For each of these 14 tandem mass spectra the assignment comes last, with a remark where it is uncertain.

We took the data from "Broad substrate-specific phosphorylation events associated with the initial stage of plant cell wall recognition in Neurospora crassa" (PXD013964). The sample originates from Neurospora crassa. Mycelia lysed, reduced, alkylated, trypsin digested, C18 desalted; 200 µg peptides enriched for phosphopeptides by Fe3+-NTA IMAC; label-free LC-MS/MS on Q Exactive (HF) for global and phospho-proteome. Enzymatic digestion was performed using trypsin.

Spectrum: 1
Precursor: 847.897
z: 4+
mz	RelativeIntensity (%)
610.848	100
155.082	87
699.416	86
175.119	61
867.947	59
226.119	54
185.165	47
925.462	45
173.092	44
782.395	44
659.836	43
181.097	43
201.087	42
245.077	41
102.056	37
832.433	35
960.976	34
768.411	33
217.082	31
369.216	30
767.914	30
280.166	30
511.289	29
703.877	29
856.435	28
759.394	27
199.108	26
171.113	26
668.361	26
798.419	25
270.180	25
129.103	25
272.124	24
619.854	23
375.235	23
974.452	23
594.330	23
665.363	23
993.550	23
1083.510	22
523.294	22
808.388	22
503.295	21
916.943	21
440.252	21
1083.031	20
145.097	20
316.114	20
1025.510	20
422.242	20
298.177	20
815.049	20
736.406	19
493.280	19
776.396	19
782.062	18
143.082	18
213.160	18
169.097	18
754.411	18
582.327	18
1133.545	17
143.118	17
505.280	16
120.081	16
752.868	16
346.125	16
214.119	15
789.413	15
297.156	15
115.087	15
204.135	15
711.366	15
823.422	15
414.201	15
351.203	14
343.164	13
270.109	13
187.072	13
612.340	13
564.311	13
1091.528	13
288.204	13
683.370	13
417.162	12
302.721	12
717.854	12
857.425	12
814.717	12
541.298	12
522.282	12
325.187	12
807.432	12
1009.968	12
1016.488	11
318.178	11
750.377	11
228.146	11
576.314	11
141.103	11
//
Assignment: ATAPTVAAAAEATDEADAEQADARPQS(+79.97)PVQSIR - near certain
Share of listed intensity explained: 71% | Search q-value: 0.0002 | Species: Neurospora crassa | Observed mass: 3387.559 Da
Interpreted peaks: 610.848 y11-H3PO4++, 155.082 b2-H2O, 699.416 y6, 175.119 y1, 867.947 y16-H3PO4++, 226.119 b3-H2O, 925.462 y17-H3PO4++, 173.092 b2, 659.836 y11++, 181.097 int. PT-H2O, 201.087 int. AE, 245.077 int. DE, 102.056 Imm-E, 832.433 y15-H3PO4++, 960.976 y18-H3PO4++, 768.411 y14-H3PO4++ 13C, 217.082 int. TD, 369.216 int. APTV, 767.914 y14-H3PO4++, 280.166 int. PTV-H2O, 511.289 int. PTVAAA, 703.877 y13-H3PO4++, 199.108 int. PT, 171.113 int. VA, 668.361 y12-H3PO4++, 272.124 int. AAE, 375.235 y3, 974.452 y17++, 594.330 b7-H2O, 665.363 b8-H2O, 993.550 y9-H3PO4, 523.294 b6-H2O, 808.388 y14-NH3++, 503.295 y4, 916.943 y16++, 440.252 int. PTVAA, 145.097 a2, 316.114 int. DEA, 298.177 int. PTV, 736.406 b9-H2O, 143.082 int. AA, 169.097 int. AP, 754.411 b9, 1133.545 y21-H3PO4++, 143.118 int. VA-CO, 752.868 y13++, 346.125 int. TDE, 214.119 int. AAA, 115.087 int. AA-CO, 343.164 int. AAAE, 187.072 int. AD, 612.340 b7, 1091.528 y9, 288.204 y2, 683.370 b8, 417.162 int. EATD, 541.298 b6, 325.187 int. PVQ, 807.432 b10-H2O, 1009.968 y18++, 228.146 int. AR, 141.103 int. AP-CO

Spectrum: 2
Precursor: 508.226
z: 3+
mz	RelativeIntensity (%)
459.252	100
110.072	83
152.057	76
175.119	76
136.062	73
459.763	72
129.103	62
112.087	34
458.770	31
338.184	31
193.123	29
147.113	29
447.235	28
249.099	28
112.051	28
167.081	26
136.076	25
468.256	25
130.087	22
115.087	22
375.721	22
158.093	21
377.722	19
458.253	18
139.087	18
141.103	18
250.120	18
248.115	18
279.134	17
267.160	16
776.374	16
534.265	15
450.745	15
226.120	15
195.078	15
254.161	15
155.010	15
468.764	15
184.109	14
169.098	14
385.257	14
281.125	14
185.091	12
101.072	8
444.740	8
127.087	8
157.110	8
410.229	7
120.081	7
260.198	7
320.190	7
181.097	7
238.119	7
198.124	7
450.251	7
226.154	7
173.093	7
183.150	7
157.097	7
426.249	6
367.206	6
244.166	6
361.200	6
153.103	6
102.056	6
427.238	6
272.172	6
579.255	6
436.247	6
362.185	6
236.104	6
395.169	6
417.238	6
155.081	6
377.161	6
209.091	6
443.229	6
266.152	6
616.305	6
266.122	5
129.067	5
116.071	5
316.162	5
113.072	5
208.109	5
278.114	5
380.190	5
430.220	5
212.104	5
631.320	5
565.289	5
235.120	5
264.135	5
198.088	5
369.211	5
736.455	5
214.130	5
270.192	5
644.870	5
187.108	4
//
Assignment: (+42.01)-SS(+79.97)PLRDNPSSANR - likely; or (+42.01)-S(+79.97)SPLRDNPSSANR - long shot
Same sequence; the site is what is uncertain.
Species: Neurospora crassa | Observed mass: 1521.656 Da
Interpreted peaks (best match): 175.119 y1, 112.087 Imm-R-NH3, 447.235 y4, 158.093 y1-NH3, 534.265 y5, 157.110 y1-H2O, 102.056 a1, 316.162 y6++, 631.320 y6, 565.289 y10++

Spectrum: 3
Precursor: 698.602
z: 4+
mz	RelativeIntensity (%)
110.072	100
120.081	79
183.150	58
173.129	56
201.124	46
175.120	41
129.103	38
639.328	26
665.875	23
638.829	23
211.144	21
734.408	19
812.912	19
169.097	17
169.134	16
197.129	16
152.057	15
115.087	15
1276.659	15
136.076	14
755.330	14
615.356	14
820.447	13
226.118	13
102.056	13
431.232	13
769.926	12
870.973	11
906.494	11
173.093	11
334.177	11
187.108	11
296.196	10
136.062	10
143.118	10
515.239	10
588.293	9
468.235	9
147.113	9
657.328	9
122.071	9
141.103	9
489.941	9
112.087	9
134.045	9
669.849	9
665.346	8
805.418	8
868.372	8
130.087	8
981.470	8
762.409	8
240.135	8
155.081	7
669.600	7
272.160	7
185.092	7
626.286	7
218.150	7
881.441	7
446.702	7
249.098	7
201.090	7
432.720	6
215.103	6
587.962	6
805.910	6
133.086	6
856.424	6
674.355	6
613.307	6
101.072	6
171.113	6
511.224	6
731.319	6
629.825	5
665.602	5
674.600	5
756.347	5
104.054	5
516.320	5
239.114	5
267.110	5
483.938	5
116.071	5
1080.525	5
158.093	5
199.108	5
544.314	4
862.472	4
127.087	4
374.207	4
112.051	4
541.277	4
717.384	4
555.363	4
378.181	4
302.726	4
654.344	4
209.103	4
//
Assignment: TT(+79.97)SRTQPQATTAHTTLPRPSTSSKR - toss-up; or TTS(+79.97)RTQPQATTAHTTLPRPSTSSKR - long shot; or TTSRT(+79.97)QPQATTAHTTLPRPSTSSKR - long shot; or T(+79.97)TSRTQPQATTAHTTLPRPSTSSKR - long shot
Same sequence; the site is what is uncertain.
Species: Neurospora crassa | Observed mass: 2790.379 Da
Interpreted peaks (best match): 110.072 Imm-H, 175.120 y1, 665.875 y12++, 734.408 y13++, 615.356 y11++, 820.447 y15++, 769.926 y14++, 870.973 y16++, 906.494 y17++, 657.328 b6-H3PO4, 489.941 y13+++, 112.087 Imm-R-NH3, 665.346 y6, 762.409 y7, 185.092 b2-H3PO4, 101.072 Imm-Q, 731.319 b13++, 158.093 y1-NH3, 862.472 y16-NH3++

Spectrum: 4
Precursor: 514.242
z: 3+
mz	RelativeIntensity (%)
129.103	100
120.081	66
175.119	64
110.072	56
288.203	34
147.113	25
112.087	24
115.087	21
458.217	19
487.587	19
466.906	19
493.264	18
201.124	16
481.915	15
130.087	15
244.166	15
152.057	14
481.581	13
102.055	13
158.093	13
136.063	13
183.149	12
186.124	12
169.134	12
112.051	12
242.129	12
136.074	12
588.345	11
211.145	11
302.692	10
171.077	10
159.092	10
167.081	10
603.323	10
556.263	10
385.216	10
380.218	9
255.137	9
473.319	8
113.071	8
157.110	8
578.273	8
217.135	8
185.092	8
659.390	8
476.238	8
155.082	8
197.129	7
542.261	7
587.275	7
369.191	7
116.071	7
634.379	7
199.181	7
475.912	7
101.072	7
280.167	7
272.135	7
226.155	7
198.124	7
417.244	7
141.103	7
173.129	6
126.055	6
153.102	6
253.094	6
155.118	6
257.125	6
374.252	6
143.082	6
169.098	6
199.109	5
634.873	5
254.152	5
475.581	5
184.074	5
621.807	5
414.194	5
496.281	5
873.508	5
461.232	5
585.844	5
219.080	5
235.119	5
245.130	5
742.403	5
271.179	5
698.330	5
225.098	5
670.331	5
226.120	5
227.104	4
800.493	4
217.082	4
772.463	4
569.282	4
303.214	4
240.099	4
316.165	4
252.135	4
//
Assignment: RMTS(+79.97)PERWEIR - likely; or RMT(+79.97)SPERWEIR - long shot
Same sequence; the site is what is uncertain.
Species: Neurospora crassa | Observed mass: 1539.704 Da
Interpreted peaks (best match): 175.119 y1, 288.203 y2, 112.087 Imm-R-NH3, 458.217 b4-H3PO4, 493.264 y7++, 481.915 prec-H3PO4+++ 13C, 481.581 prec-H3PO4+++, 102.055 Imm-E, 158.093 y1-NH3, 136.063 b2-NH3++, 159.092 Imm-W, 603.323 y4, 380.218 y5++, 157.110 y1-H2O, 578.273 b9-H3PO4++, 417.244 y3, 742.403 y5-NH3, 271.179 y2-NH3

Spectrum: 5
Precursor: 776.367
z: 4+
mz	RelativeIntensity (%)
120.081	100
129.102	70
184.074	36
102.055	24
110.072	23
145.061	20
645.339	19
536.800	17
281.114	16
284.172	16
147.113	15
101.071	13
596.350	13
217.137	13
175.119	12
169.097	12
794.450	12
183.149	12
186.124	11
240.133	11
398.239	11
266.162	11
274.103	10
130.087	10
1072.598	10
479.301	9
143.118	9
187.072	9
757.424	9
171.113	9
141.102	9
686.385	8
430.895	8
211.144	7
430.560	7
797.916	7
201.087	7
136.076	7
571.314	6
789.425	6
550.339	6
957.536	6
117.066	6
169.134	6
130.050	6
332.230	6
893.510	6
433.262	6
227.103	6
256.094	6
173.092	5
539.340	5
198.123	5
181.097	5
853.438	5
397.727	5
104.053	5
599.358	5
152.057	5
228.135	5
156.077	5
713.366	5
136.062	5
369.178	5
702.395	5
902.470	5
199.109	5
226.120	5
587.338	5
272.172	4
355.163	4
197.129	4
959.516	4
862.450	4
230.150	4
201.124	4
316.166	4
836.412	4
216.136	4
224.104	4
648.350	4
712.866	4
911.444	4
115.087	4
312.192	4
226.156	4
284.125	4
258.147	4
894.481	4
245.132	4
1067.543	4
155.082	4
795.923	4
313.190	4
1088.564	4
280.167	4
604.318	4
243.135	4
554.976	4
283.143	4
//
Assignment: SGEPLTKVDS(+79.97)AVQGLEATS(+79.97)PPKESHIHK - long shot; or SGEPLT(+79.97)KVDSAVQGLEATS(+79.97)PPKESHIHK - long shot; or SGEPLTKVDSAVQGLEAT(+79.97)S(+79.97)PPKESHIHK - long shot
Same sequence; the site is what is uncertain.
Species: Neurospora crassa | Observed mass: 3101.439 Da
Interpreted peaks (best match): 129.102 y1-H2O, 102.055 Imm-E, 110.072 Imm-H, 145.061 b2, 536.800 y9++, 284.172 y2, 147.113 y1, 101.071 Imm-Q, 266.162 y2-H2O, 274.103 b3, 130.087 y1-NH3, 1072.598 y9, 571.314 y10-H3PO4++, 957.536 y8-H2O, 117.066 a2, 256.094 b3-H2O, 397.727 b8-H2O++, 911.444 y24+++, 1067.543 b11-H3PO4, 604.318 y5-NH3

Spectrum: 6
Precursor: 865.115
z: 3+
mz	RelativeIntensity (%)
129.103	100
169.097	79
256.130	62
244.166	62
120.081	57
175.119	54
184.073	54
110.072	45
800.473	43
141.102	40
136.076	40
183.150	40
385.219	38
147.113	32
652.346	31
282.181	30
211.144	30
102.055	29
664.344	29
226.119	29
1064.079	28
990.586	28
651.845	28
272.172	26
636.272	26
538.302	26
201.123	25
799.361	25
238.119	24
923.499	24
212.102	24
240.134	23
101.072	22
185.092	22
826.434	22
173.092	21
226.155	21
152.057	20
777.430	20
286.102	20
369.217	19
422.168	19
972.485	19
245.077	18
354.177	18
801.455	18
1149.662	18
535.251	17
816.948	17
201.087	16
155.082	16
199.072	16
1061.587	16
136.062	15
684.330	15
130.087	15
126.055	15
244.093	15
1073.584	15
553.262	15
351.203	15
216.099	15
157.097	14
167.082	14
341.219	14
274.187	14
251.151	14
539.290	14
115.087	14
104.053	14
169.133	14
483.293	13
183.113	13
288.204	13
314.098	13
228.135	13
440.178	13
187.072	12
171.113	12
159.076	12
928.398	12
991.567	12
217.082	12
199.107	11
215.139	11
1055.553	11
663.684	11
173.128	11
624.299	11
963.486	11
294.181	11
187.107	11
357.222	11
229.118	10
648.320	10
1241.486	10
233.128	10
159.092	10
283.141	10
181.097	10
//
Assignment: IPASPAISTSALYSPRT(+79.97)PLSAASVR - toss-up; or IPASPAISTSALYS(+79.97)PRTPLSAASVR - long shot; or IPASPAISTS(+79.97)ALYSPRTPLSAASVR - long shot
Same sequence; the site is what is uncertain.
Observed mass: 2592.323 Da
Interpreted peaks (best match): 175.119 y1, 136.076 Imm-Y, 183.150 a2, 282.181 b3, 211.144 b2, 1064.079 y21-H3PO4++, 923.499 y18-H3PO4++, 369.217 b4, 972.485 y18++, 351.203 b4-H2O, 341.219 a4, 274.187 y2, 963.486 y18-H2O++

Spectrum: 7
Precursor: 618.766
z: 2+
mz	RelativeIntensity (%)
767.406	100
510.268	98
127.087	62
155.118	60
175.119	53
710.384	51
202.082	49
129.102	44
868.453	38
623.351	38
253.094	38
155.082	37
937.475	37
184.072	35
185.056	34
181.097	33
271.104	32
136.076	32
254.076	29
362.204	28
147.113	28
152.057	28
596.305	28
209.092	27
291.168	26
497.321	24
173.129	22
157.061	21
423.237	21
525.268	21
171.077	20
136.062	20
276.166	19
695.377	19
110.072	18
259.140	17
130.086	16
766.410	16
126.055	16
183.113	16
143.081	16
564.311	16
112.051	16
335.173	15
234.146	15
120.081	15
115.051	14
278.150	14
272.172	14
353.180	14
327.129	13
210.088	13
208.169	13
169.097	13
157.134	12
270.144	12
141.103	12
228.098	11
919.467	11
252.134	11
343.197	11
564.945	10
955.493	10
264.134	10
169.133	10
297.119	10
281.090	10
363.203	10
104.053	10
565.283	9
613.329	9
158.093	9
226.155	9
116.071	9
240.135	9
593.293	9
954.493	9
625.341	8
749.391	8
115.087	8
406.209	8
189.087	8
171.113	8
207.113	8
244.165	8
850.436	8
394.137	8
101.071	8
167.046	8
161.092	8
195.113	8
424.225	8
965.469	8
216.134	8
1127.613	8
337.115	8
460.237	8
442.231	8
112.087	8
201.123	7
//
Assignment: SNS(+79.97)TGSISFTR - very likely
Share of listed intensity explained: 34% | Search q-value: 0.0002 | Species: Neurospora crassa | Observed mass: 1235.517 Da
Interpreted peaks: 767.406 y7, 510.268 y4, 175.119 y1, 710.384 y6, 202.082 b2, 868.453 y8, 623.351 y5, 937.475 y9-H3PO4, 184.072 b2-H2O, 185.056 b2-NH3, 271.104 b3-H3PO4, 423.237 y3, 276.166 y2, 259.140 y2-NH3, 120.081 Imm-F, 158.093 y1-NH3, 749.391 y7-H2O, 406.209 y3-NH3, 850.436 y8-H2O, 112.087 Imm-R-NH3

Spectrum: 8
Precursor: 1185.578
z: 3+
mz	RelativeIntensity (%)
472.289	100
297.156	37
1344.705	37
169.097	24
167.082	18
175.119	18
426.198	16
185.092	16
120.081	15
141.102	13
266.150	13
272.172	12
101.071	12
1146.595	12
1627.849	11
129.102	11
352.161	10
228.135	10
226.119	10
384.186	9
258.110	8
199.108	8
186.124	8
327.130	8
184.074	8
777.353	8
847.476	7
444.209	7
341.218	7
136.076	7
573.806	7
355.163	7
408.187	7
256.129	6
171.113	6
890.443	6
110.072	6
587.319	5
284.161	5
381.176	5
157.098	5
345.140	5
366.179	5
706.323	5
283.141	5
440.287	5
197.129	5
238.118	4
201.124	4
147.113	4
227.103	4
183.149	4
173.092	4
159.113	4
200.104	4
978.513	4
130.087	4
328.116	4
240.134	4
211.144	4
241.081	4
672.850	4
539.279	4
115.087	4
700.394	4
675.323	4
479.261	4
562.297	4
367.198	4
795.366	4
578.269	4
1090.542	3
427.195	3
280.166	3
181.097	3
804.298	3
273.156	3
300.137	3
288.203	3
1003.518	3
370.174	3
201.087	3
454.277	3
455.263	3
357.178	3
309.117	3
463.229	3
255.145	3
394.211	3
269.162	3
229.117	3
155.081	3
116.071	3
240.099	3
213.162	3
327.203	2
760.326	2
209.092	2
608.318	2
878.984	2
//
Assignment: QESVPQGS(+79.97)PEQAILSPAQPSVPTPAMFIDPSLR - toss-up; or QESVPQGSPEQAILS(+79.97)PAQPSVPTPAMFIDPSLR - toss-up
Same sequence; the site is what is uncertain.
Species: Neurospora crassa | Observed mass: 3553.712 Da
Interpreted peaks (best match): 472.289 y4, 297.156 int. PAQ, 1344.705 y12, 169.097 int. PA, 167.082 int. SP-H2O, 175.119 y1, 426.198 b4-H2O, 185.092 int. SP, 120.081 Imm-F, 141.102 int. PA-CO, 266.150 int. SVP-H2O, 101.071 a1, 1146.595 y10, 1627.849 y15, 228.135 y4-NH3++, 226.119 int. PQ, 384.186 int. SPAQ, 258.110 b2, 199.108 int. PT, 327.130 b3-H2O, 847.476 y7, 444.209 b4, 573.806 y10++, 355.163 int. PEQ, 256.129 int. SPA, 171.113 int. PT-CO, 587.319 y5, 284.161 int. SVP, 157.098 int. SP-CO, 345.140 b3, 283.141 int. PQG, 197.129 int. VP, 238.118 int. SPA-H2O, 201.124 int. LS, 227.103 int. PE, 200.104 int. QA, 978.513 y8, 328.116 b3-NH3, 241.081 b2-NH3, 672.850 y12++, 539.279 int. PEQAI, 700.394 y6, 367.198 int. PTPA, 795.366 b8-H3PO4, 181.097 int. PT-H2O, 300.137 int. PAM, 288.203 y2, 454.277 y4-H2O, 455.263 y4-NH3, 394.211 int. PAQP, 229.117 int. ID, 240.099 b2-H2O, 209.092 int. PE-H2O

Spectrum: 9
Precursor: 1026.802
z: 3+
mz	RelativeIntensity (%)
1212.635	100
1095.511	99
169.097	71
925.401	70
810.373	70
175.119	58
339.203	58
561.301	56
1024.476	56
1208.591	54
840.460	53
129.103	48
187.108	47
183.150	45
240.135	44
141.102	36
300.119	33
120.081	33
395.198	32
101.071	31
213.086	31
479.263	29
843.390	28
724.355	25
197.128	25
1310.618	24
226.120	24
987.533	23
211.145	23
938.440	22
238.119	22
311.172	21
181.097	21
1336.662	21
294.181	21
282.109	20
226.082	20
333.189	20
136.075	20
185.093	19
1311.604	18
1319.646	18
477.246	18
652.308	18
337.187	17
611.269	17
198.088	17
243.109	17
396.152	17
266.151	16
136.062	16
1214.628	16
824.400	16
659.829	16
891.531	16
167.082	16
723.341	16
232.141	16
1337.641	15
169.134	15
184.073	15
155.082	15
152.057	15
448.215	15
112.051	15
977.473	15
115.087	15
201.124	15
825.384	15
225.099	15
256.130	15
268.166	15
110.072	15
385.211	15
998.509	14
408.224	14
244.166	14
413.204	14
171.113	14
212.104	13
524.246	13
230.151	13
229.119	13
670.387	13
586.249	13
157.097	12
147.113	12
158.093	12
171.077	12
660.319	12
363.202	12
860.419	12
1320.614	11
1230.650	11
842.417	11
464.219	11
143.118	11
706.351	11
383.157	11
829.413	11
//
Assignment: QNSTATKEPS(+79.97)VAGT(+79.97)PLQIAVDSAQEYGR - very likely
Share of listed intensity explained: 32% | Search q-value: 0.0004 | Species: Neurospora crassa | Observed mass: 3077.384 Da
Interpreted peaks: 1095.511 y10, 925.401 y8, 810.373 y7, 175.119 y1, 339.203 int. PLQ, 1024.476 y9, 1208.591 y11, 395.198 y3, 101.071 a1, 843.390 b8-NH3, 1336.662 y12, 226.082 b2-NH3, 136.075 Imm-Y, 652.308 y5, 243.109 b2, 659.829 y12-H2O++, 723.341 y6, 232.141 y2, 225.099 b2-H2O, 524.246 y4, 586.249 b6-NH3, 158.093 y1-NH3, 660.319 y12-NH3++, 860.419 b8

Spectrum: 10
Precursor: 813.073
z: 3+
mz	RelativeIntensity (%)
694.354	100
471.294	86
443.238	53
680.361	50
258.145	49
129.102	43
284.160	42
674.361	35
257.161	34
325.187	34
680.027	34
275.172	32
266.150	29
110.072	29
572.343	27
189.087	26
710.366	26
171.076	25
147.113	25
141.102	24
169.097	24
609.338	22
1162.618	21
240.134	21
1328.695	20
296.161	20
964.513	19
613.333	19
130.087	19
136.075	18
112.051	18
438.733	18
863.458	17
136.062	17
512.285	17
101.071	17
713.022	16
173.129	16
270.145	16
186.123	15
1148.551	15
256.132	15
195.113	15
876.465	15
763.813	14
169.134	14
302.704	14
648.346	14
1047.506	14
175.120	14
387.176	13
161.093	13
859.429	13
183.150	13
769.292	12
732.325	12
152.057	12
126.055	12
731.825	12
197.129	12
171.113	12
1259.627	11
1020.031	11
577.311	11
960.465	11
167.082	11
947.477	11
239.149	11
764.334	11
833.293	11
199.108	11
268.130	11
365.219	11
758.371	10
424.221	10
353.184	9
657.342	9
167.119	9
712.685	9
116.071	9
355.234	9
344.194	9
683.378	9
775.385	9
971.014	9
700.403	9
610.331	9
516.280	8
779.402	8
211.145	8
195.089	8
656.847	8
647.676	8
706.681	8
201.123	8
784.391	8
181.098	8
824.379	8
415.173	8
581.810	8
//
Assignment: TSLPPASAGKTPS(+79.97)PTTYQTPVQK - toss-up; or TSLPPASAGKT(+79.97)PSPTTYQTPVQK - long shot
Same sequence; the site is what is uncertain.
Species: Neurospora crassa | Observed mass: 2436.197 Da
Interpreted peaks (best match): 471.294 y4, 258.145 y2-NH3, 129.102 y1-H2O, 284.160 b3-H2O, 257.161 y2-H2O, 325.187 int. PVQ, 275.172 y2, 266.150 int. PPA, 572.343 y5, 189.087 b2, 171.076 b2-H2O, 147.113 y1, 1162.618 y10, 1328.695 y12-H3PO4, 964.513 y8, 130.087 y1-NH3, 136.075 Imm-Y, 863.458 y7, 512.285 int. PASAGK, 101.071 Imm-Q, 713.022 y20+++ 13C, 256.132 int. PAS, 161.093 a2, 947.477 y8-NH3, 424.221 int. PPASA, 353.184 int. PPAS, 712.685 y20+++, 344.194 int. SAGK, 683.378 y6-NH3, 971.014 y19-H3PO4++, 700.403 y6, 581.810 y10++

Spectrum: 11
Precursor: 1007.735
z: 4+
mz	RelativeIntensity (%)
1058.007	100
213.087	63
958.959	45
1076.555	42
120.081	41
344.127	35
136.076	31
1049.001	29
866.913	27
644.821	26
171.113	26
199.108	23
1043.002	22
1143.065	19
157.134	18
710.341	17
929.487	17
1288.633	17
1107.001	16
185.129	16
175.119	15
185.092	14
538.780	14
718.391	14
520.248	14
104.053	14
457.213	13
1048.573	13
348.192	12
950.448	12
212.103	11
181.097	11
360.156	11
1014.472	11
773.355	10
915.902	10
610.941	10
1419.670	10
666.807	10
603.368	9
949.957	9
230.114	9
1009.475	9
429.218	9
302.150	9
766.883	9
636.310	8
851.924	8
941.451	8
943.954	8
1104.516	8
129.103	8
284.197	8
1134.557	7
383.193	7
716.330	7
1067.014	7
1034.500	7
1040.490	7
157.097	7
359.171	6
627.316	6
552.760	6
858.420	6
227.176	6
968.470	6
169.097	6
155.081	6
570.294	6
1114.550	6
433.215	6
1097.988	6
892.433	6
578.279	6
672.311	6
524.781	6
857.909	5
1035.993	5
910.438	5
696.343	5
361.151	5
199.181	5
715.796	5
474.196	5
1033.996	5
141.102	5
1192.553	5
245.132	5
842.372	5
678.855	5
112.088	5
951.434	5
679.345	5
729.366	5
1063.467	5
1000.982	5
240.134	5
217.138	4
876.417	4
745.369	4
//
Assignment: ALYVRDPNFPDMLLGLPTPSPGFVGASMGRPSS(+79.97)SGSNR - toss-up; or ALYVRDPNFPDMLLGLPTPSPGFVGASMGRPS(+79.97)SSGSNR - toss-up; or ALYVRDPNFPDMLLGLPTPSPGFVGAS(+79.97)MGRPSSSGSNR - long shot
Same sequence; the site is what is uncertain.
Species: Neurospora crassa | Observed mass: 4026.911 Da
Interpreted peaks (best match): 1058.007 y22-H3PO4++, 213.087 int. DP, 958.959 y20-H3PO4++, 1076.555 b9, 120.081 Imm-F, 344.127 y6++, 136.076 Imm-Y, 866.913 y18-H3PO4++, 644.821 b11++, 171.113 int. LG, 199.108 int. PT, 1143.065 y24-H3PO4++, 157.134 a2, 710.341 b12++, 929.487 b8, 1288.633 b11, 1107.001 y22++, 185.129 b2, 175.119 y1, 185.092 int. PS, 538.780 b9++, 718.391 b6, 520.248 y5, 104.053 Imm-M, 457.213 int. PDML, 348.192 b3, 212.103 int. PN, 181.097 int. PT-H2O, 360.156 int. FPD, 773.355 y8-H3PO4, 915.902 y18++, 610.941 y18+++, 1419.670 b12, 666.807 y14-H3PO4++, 603.368 b5, 1009.475 y21-H3PO4++, 302.150 int. PGF, 766.883 b13++, 636.310 b11-NH3++, 129.103 int. VG-CO, 284.197 int. LLG, 383.193 int. PTPS, 157.097 int. VG, 359.171 y3-NH3, 627.316 int. PDMLLG, 227.176 int. LL, 155.081 int. PG, 570.294 int. PDMLL, 433.215 y4, 1097.988 y22-H2O++, 910.438 y19-H3PO4++, 199.181 int. LL-CO, 715.796 y14++, 474.196 int. DPNF, 245.132 int. ML, 112.088 Imm-R-NH3, 217.138 int. ML-CO

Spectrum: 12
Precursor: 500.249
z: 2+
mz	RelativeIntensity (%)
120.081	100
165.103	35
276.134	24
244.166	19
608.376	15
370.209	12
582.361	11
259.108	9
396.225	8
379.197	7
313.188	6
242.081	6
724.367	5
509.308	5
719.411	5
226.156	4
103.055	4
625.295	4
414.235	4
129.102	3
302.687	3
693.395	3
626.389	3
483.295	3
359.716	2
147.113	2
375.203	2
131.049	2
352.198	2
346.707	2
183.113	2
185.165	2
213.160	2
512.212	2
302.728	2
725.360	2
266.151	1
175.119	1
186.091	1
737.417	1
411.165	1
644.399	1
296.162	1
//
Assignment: FQVITS(+79.97)PK - near certain
Share of listed intensity explained: 58% | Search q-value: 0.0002 | Species: Neurospora crassa | Observed mass: 998.483 Da
Interpreted peaks: 120.081 Imm-F, 276.134 b2, 244.166 y2, 259.108 b2-NH3, 313.188 y3-H3PO4, 724.367 y6, 226.156 y2-H2O, 625.295 y5, 414.235 y4-H3PO4, 129.102 y1-H2O, 626.389 y6-H3PO4, 147.113 y1, 375.203 b3, 185.165 int. VI-CO, 213.160 int. VI, 512.212 y4, 411.165 y3

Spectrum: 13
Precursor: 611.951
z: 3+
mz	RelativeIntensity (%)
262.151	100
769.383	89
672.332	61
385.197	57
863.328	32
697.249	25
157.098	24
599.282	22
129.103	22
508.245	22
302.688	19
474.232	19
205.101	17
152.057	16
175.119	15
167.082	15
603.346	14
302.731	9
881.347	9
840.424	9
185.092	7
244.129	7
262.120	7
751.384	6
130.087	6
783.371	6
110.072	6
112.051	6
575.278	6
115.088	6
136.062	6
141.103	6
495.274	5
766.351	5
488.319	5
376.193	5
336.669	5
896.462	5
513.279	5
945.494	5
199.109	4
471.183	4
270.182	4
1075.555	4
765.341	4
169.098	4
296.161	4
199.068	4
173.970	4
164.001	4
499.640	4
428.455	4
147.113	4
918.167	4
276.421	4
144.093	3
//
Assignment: KDS(+79.97)TGGAPSIAPPTPDSR - likely; or KDST(+79.97)GGAPSIAPPTPDSR - long shot
Same sequence; the site is what is uncertain.
Species: Neurospora crassa | Observed mass: 1832.831 Da
Interpreted peaks (best match): 262.151 y2, 769.383 y7, 672.332 y6, 385.197 y7++, 863.328 b9-H2O, 697.249 b7, 157.098 int. PS-CO, 599.282 b7-H3PO4, 474.232 y4, 175.119 y1, 167.082 int. PS-H2O, 881.347 b9, 840.424 y8, 185.092 int. PS, 244.129 b2, 783.371 b9-H3PO4, 575.278 y5, 141.103 int. AP-CO, 376.193 y7-H2O++, 336.669 y6++, 199.109 int. PT, 169.098 int. AP, 296.161 int. PPT

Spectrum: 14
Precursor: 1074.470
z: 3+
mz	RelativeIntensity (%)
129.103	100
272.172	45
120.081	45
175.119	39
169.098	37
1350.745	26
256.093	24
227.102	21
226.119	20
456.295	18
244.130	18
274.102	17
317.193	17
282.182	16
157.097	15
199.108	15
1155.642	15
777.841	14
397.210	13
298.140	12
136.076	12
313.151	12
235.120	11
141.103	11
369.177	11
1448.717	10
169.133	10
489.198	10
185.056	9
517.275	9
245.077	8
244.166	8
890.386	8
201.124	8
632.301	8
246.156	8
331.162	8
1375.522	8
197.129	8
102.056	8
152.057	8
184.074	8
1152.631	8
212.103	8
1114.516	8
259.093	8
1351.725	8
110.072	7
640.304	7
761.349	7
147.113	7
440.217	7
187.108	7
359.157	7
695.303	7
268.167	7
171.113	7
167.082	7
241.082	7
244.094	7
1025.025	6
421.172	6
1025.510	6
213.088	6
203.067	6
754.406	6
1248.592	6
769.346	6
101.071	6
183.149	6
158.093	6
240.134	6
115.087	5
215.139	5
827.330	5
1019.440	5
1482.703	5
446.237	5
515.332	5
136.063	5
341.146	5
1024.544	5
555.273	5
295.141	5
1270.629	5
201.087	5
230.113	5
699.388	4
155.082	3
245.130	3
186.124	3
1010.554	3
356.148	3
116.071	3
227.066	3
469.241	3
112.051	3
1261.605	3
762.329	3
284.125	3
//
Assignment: GVSDKPVAPEEMS(+79.97)PHPDDT(+79.97)PAPLFSTSPR - likely; or GVSDKPVAPEEMS(+79.97)PHPDDTPAPLFSTS(+79.97)PR - long shot
Same sequence; the site is what is uncertain.
Observed mass: 3220.388 Da
Interpreted peaks (best match): 129.103 a2, 272.172 y2, 120.081 Imm-F, 175.119 y1, 226.119 b3-H2O, 244.130 b3, 282.182 int. APL, 157.097 b2, 397.210 int. VAPE, 298.140 int. APE, 235.120 b5-H2O++, 331.162 a4, 102.056 Imm-E, 110.072 Imm-H, 359.157 b4, 268.167 int. PVA, 754.406 b8, 158.093 y1-NH3, 1482.703 y14-H3PO4, 341.146 b4-H2O, 555.273 b11++, 1270.629 y12-H3PO4, 356.148 int. PEE, 469.241 b5-H2O